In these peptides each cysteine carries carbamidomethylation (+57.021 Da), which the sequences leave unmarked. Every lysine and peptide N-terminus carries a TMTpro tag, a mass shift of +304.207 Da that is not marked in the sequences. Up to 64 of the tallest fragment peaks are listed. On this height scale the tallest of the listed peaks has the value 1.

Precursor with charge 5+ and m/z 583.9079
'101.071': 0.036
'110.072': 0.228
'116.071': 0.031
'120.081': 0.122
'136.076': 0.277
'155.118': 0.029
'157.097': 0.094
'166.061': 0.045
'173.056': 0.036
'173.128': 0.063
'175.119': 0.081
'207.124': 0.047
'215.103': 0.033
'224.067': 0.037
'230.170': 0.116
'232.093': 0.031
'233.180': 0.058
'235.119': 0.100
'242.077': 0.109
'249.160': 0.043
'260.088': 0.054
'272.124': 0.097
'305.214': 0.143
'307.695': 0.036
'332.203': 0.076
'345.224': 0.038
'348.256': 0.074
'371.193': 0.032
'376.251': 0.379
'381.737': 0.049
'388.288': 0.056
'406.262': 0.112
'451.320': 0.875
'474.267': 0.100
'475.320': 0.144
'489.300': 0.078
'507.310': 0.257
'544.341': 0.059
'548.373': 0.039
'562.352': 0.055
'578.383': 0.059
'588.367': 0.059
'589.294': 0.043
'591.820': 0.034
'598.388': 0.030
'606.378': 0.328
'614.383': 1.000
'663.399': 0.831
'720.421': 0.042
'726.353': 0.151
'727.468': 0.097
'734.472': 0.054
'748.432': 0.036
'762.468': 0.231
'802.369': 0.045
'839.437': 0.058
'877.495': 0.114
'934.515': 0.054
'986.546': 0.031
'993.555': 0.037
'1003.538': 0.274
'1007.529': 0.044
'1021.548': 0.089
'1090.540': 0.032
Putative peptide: AVSTGLPHM[Oxidation]IQELQNHIHDEGLR
Conf.: firm
Monoisotopic mass: 2914.5044 Da
Mass error: -0.4 ppm
Matched intensity: 31%
Backbone bonds with an ion: 12 of 22
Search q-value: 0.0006
Species: Homo sapiens
Observed mass: 2914.503 Da
Annotation:
- 101.07: imm(Q)
- 110.07: imm(H)
- 175.12: y1
- 305.21: cleaved tag
- 345.22: y3
- 348.26: a1
- 371.19: internal-IQE
- 376.25: b1
- 474.27: y4
- 475.32: b2
- 544.34: b3-H2O
- 562.35: b3
- 589.29: y5
- 663.40: b4
- 720.42: b5
- 726.35: y6
- 839.44: y7
- 1090.54: y9
Probable co-eluting peptide: TTVGVDGSLYK (3+), giving y1 451.32, b2 507.31, b3 606.38, y2 614.38, y3 727.47, b5 762.47, b6 877.50, b7 934.52, y6 986.55, b8 1021.55

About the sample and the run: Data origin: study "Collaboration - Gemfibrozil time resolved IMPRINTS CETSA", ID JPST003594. The analysed material came from Homo sapiens. Experimental condition: strain: PC3; fraction: 12. Cleavage enzyme: trypsin. Precursors were fragmented using HCD; instrument: Q Exactive.